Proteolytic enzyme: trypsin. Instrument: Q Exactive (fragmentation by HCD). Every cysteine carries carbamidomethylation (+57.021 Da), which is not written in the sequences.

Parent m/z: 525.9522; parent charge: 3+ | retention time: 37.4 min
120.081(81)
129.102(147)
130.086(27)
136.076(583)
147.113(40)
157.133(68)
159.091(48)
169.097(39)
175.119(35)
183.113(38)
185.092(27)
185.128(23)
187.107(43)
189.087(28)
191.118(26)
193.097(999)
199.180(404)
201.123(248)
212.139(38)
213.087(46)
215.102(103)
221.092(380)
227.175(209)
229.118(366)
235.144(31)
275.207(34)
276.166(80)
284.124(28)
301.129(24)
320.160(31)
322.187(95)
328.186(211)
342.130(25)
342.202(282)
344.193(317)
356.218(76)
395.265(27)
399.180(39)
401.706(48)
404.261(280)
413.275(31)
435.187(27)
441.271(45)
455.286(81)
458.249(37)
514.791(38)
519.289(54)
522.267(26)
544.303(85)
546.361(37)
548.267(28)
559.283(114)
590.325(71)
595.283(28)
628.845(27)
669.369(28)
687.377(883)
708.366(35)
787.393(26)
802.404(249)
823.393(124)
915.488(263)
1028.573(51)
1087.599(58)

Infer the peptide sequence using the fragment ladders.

The 3+ precursor at m/z 525.9522 corresponds to a neutral mass of 1574.835 Da.

y series read C-terminus first; origin at water plus a proton (19.018):
y1 147.113: +128.095 = K
y3 404.261: +257.148 = a gap that fits E + K, or R + T (order open)
y4 519.289: +115.028 = D
y5 590.325: +71.036 = A
y6 687.377: +97.052 = P
y7 802.404: +115.027 = D
y8 915.488: +113.084 = L/I
y9 1028.573: +113.085 = L/I
Last y -> MH+ (whole peptide): 547.27 = an unassigned stretch

The b series goes from the N-terminus, and its starting value is a proton (1.007):
b2 221.092: +220.085 = a gap that fits G + Y (order open)
b3 320.160: +99.068 = V
b4 435.187: +115.027 = D
b5 548.267: +113.080 = L/I

Sequence with mass gaps: [220.085 Da]VDLLLDPAD[257.148 Da]K. L is written for L/I.

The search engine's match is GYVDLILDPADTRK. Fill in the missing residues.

220.085 Da is GY, whose residues add up to 220.085.
257.148 Da is TR, whose residues add up to 257.149.
Calculated mass 1574.830 Da; observed 1574.835 Da.

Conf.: 99%
Interpreted peaks: 147.113 -> y1 | 404.261 -> y3 | 519.289 -> y4 | 590.325 -> y5 | 687.377 -> y6 | 344.193 -> y6(2+) | 802.404 -> y7 | 401.706 -> y7(2+) | 915.488 -> y8 | 458.249 -> y8(2+) | 1028.573 -> y9 | 514.791 -> y9(2+) | 628.845 -> y11(2+) | 221.092 -> b2 | 320.160 -> b3 | 435.187 -> b4 | 548.267 -> b5 | 129.102 -> y1-H2O | 130.086 -> y1-NH3 | 669.369 -> y6-H2O | 193.097 -> a2 | 169.097 -> internal PA | 185.092 -> internal DP-CO | 187.107 -> internal VD-CO | 201.123 -> internal DL-CO | 213.087 -> internal DP | 215.102 -> internal VD | 229.118 -> internal DL | 284.124 -> internal DPA | 328.186 -> internal VDL | 342.202 -> internal DLI | 441.271 -> internal VDLI | 136.076 -> immonium Y
Apparently also in the isolation window: LIEVIAGVNTPDETVSAIKK, charge 4, m/z 525.05; its peaks: 227.175 -> b2 | 275.207 -> y2 | 356.218 -> b3 | 455.286 -> b4 | 546.361 -> y5 | 1087.599 -> y10